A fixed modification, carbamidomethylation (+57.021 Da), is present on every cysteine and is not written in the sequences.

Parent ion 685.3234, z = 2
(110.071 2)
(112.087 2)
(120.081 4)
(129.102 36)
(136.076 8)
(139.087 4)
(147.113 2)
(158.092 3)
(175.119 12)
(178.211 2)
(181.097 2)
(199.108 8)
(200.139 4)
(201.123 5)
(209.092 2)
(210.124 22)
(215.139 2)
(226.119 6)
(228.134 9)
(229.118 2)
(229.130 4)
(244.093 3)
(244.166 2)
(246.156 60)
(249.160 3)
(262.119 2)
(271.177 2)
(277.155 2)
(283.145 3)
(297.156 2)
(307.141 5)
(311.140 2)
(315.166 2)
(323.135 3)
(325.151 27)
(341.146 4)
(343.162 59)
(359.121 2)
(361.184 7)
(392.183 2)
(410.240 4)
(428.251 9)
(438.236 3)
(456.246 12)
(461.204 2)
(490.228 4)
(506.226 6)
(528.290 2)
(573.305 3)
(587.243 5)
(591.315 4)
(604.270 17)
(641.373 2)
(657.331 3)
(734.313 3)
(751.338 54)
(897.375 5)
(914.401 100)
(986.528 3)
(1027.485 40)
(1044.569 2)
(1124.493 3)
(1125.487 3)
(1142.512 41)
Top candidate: no confident match

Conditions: The sample was obtained from Borreliella burgdorferi. Recorded for this sample: run type: fraction series; strain: B31-5A4; extract: total proteome, high pH reversed-phase fractionation; fraction: fraction 8.